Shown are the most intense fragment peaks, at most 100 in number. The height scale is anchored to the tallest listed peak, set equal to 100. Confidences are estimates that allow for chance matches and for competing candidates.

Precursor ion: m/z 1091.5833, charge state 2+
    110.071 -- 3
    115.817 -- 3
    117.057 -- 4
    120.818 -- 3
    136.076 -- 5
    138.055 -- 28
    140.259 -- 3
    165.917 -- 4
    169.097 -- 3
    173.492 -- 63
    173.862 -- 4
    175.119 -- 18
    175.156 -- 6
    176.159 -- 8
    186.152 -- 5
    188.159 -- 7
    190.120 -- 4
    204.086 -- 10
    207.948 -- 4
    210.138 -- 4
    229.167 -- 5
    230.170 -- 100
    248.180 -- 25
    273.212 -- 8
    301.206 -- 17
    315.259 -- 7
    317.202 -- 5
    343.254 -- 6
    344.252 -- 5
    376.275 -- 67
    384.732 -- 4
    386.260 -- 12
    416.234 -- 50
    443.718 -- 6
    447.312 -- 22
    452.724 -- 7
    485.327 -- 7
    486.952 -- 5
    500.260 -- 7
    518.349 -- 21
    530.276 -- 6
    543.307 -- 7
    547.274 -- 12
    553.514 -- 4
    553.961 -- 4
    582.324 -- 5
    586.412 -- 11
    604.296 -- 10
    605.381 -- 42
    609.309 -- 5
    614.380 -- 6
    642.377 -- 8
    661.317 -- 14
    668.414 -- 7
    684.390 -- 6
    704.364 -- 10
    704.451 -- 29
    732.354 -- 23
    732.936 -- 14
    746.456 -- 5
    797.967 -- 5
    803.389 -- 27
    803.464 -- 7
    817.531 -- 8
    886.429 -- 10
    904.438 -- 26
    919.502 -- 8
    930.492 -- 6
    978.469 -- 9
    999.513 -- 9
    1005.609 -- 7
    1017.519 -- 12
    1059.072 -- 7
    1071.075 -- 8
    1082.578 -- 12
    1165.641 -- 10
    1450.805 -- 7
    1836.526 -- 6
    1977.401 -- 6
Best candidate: (+229.16)-ADMGGAATIC(+57.02)STIVSAAK(+229.16)
Probability correct: 99%
Other contenders: none in contention
Theoretical neutral mass: 2181.1539 Da; Share of listed intensity explained: 56%; Observed mass: 2181.152 Da; Stretches of unproven order: S11-T12
Interpreted peaks: 230.170 = cleaved tag | 273.212 = a1+ | 301.206 = b1+ | 376.275 = y1+ | 416.234 = b2+ | 447.312 = y2+ | 518.349 = y3+ | 547.274 = b3+ | 604.296 = b4+ | 605.381 = y4+ | 661.317 = b5+ | 704.364 = a6+ | 704.451 = y5+ | 732.354 = b6+ | 803.389 = b7+ | 817.531 = y6+ | 886.429 = b8-H2O+ | 904.438 = b8+ | 999.513 = b9-H2O+ | 1005.609 = y8+ | 1017.519 = b9+ | 1082.578 = p-H2O++ | 1165.641 = y9+ | 1450.805 = y12+

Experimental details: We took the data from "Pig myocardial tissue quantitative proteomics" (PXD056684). Species: Sus scrofa domesticus. Enzyme: trypsin. Tandem mass spectra were obtained on Orbitrap Fusion by means of HCD fragmentation.